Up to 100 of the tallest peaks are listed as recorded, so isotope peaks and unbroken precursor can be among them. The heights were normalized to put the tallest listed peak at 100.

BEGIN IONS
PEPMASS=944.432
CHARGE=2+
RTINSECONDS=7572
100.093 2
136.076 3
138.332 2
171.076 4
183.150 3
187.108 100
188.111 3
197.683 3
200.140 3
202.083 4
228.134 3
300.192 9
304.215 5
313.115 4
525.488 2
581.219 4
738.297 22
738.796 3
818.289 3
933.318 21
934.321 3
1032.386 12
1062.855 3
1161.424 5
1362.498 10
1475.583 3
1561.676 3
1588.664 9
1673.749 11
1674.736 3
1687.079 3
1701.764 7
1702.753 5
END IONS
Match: DRDNDSDDVESNLLLPA (prob. 99%)
Modifications: none
Elemental formula: C76H122N22O34
Calculated mass: 1886.8494 Da
Cleavages seen: 8 of 16
Protein: Myoferlin (MYOF, Q9NZM1)
Taxon: Homo sapiens
Precursor neutral mass: 1886.849 Da
Cleavage: one end was not made by the enzyme
Order taken from the database: D1-D7, S11-N12, P16-A17
Matched peaks: y2 187.108, y3 300.192, b7 818.289, b8 933.318, b9 1032.386, b10 1161.424, b10++ 581.219, b12 1362.498, b13 1475.583, b13++ 738.297, b14 1588.664, b15 1701.764, int NL-CO 200.140, int SN 202.083, int NL 228.134, y2 iso1 188.111, b13++ iso1 738.796, b8 iso1 934.321, b15 iso1 1702.753

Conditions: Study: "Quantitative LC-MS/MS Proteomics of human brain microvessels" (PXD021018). Sample source (organism): Homo sapiens. Sample details: material: brain microvessels; extract: tryptic peptides (FASP). Protease for the digest: trypsin. These are HCD spectra acquired on Q Exactive HF.